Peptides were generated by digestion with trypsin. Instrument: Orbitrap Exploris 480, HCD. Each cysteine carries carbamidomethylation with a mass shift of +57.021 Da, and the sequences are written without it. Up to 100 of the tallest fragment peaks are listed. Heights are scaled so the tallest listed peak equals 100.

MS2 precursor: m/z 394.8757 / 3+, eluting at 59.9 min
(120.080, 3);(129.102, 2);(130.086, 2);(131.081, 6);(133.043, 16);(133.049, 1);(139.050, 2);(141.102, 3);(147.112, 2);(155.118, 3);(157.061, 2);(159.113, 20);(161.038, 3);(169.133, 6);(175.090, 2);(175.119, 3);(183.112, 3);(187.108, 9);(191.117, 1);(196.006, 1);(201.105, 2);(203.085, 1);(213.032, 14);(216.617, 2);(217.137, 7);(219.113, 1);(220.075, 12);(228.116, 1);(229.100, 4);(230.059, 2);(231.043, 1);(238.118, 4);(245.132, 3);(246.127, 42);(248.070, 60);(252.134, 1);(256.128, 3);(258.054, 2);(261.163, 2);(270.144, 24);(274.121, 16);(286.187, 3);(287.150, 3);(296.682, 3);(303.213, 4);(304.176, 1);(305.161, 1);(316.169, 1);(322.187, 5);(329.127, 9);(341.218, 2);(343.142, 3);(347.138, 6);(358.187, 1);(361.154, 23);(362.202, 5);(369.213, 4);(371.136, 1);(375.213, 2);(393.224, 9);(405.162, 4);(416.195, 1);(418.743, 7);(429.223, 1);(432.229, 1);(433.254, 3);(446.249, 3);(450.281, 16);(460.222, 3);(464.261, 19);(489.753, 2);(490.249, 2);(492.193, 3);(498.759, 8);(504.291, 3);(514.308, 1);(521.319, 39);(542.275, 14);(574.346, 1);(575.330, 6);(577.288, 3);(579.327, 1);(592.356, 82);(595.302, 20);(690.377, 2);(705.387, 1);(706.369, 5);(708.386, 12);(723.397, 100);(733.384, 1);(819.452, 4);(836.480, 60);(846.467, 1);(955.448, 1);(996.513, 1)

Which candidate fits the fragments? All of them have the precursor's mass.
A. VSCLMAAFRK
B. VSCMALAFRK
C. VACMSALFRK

The answer is A. Matched b and y fragment ions: 17 for A, 12 for B and 4 for C.

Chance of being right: 99%
Assignments: 147.112 (y1); 303.213 (y2); 450.281 (y3); 521.319 (y4); 261.163 (y4^2+); 592.356 (y5); 296.682 (y5^2+); 723.397 (y6); 362.202 (y6^2+); 836.480 (y7); 418.743 (y7^2+); 996.513 (y8); 498.759 (y8^2+); 542.275 (y9^2+); 187.108 (b2); 347.138 (b3); 460.222 (b4); 129.102 (y1-H2O); 130.086 (y1-NH3); 286.187 (y2-NH3); 433.254 (y3-NH3); 504.291 (y4-NH3); 575.330 (y5-NH3); 706.369 (y6-NH3); 819.452 (y7-NH3); 490.249 (y8-NH3^2+); 329.127 (b3-H2O); 159.113 (a2); 432.229 (a4); 175.090 (internal MA-CO); 191.117 (internal AF-CO); 203.085 (internal MA); 217.137 (internal LM-CO); 219.113 (internal AF); 220.075 (internal SC-CO); 230.059 (internal SC-H2O); 245.132 (internal LM); 246.127 (internal CL-CO); 248.070 (internal SC); 274.121 (internal CL); 304.176 (internal FR); 316.169 (internal LMA); 343.142 (internal SCL-H2O); 361.154 (internal SCL); 375.213 (internal AFR); 405.162 (internal CLM); 446.249 (internal AAFR); 492.193 (internal SCLM); 120.080 (imm(F)); 133.043 (imm(C(cam)))